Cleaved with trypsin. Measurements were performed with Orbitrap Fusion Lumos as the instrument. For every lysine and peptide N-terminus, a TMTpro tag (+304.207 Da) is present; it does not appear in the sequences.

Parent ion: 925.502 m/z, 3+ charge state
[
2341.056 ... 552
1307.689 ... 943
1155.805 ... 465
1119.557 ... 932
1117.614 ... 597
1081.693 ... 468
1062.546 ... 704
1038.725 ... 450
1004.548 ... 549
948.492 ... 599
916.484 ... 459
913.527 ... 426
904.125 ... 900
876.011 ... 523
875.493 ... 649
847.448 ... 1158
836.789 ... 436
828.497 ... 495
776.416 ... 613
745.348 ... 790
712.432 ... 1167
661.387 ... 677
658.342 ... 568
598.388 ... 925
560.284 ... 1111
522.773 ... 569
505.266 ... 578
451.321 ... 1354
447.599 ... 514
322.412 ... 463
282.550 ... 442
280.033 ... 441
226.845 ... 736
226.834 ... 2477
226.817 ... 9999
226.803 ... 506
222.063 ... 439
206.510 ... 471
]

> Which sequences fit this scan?
  ENIDATNGPVITGAIEYNFK 99%

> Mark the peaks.
451.32 y1, 598.39 y2, 661.39 b3, 712.43 y3, 776.42 b4, 847.45 b5, 875.49 y4, 948.49 b6, 1004.55 y5, 1062.55 b7, 1117.61 y6, 1119.56 b8

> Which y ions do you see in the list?
y1, y2, y3, y4, y5 and y6.

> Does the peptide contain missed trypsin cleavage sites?
No.